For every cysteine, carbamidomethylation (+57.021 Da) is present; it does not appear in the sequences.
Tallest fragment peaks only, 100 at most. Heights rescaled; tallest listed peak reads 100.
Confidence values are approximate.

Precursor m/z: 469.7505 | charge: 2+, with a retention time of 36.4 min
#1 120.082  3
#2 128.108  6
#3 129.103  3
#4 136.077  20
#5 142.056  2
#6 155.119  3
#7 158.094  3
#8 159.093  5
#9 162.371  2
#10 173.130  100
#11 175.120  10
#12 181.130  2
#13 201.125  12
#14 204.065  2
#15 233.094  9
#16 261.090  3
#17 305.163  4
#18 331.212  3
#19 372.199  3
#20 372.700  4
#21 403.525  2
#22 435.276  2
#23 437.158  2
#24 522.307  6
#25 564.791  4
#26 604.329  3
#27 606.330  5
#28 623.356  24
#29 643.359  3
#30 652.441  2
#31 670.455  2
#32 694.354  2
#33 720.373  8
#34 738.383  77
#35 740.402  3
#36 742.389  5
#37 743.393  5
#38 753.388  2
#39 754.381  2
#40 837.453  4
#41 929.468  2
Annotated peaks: y1 +R (175.120); y3 +IF (435.276); y4 +S (522.307); y5 +T (623.356); y6 +D (738.383); y7 +V (837.453); b2 +TV (201.125); y1-NH3 (158.094); y2-NH3 (305.163); y5-NH3 (606.330); y6-H2O (720.373); a2 (173.130); imm F (120.082)
Top hit: TVDTSIFR
Reliability: 99%
Molecular formula: C41H67N11O14; Calculated mass: 937.4869 Da; Precursor mass error: -0.5 ppm; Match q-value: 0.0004; Organism: Trichoplusia ni

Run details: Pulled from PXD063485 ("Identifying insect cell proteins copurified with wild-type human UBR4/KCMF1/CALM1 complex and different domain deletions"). Material from Trichoplusia ni was analysed. Recorded for this sample: strain: High Five cells; material: purified recombinant human UBR4/KCMF1/CALM1 complex with copurified insect proteins; extract: HisTrap affinity and size-exclusion purification. Protein digestion was performed with trypsin. Instrument = Orbitrap Exploris 480; fragmentation = HCD.